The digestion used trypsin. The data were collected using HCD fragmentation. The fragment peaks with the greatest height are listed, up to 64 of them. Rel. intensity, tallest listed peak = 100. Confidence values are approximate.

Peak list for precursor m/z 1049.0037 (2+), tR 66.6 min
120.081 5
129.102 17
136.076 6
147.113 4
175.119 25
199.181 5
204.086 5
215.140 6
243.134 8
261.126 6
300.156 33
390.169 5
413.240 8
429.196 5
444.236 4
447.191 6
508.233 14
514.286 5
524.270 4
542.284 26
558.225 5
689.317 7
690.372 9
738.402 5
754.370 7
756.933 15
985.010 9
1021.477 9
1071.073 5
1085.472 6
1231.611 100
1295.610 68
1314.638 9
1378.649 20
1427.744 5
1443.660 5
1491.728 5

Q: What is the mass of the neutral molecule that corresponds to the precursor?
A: 2095.993 Da, from (m/z − 1.00728) × 2.

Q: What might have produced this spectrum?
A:
#1 ADLLELM[Oxidation]PLSEDFVWM[Oxidation]R (prob. 0.99)

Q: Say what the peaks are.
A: 120.081 (immonium F) | 175.119 (y1+) | 215.140 (int(LE-CO)) | 243.134 (int(LE)) | 261.126 (int(LM[Oxidation])) | 300.156 (b3+) | 390.169 (int(ELM[Oxidation])) | 413.240 (b4+) | 444.236 (y3-CH4SO+) | 508.233 (y3+) | 514.286 (a5+) | 524.270 (b5-H2O+) | 542.284 (b5+) | 689.317 (int(PLSEDF)) | 690.372 (y5-CH4SO+) | 738.402 (b7-CH4SO+) | 754.370 (y5+) | 1021.477 (y8-CH4SO+) | 1085.472 (y8+) | 1231.611 (y10-CH4SO+) | 1295.610 (y10+) | 1378.649 (y11-CH4SO+) | 1491.728 (y12-CH4SO+)

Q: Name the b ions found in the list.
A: b3, b4 and b5.

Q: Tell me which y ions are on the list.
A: y1, y3, y5, y8 and y10.

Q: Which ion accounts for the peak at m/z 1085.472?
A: The ion y8+ accounts for m/z 1085.472: the last 8 residues (SEDFVWMR), charge 1+.

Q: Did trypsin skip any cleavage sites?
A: Count: 0.